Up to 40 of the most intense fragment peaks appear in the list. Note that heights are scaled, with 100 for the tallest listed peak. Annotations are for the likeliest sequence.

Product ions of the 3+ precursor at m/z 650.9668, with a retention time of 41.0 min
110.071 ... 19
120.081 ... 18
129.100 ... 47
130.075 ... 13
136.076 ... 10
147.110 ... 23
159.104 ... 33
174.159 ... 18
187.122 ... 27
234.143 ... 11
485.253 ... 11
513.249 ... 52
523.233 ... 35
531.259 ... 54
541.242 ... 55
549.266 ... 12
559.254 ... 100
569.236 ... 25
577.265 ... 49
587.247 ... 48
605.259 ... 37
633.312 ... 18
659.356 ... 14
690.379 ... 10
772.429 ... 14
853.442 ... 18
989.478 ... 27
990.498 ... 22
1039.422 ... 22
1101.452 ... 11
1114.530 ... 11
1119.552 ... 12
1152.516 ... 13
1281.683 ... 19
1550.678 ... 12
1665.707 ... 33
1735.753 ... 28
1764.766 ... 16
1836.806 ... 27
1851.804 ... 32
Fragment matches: 129.10 (y1-H2O) | 1665.71 (y14) | 1851.80 (y16) | 147.11 (y1) | 1039.42 (y9) | 110.07 (imm. H) | 120.08 (imm. F) | 1764.77 (y15) | 1152.52 (y10) | 234.14 (y2)
Proposed sequence: VSVNFDHIDLSDDEMSK
Confidence in the match: highly likely
Could also be: n/a
Modified residues: none; Calculated mass: 1949.8677 Da; Share of listed intensity explained: 22%; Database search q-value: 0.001; Stretches of unproven order: N4-H7, D9-M15

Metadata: The enzyme used for digestion was trypsin.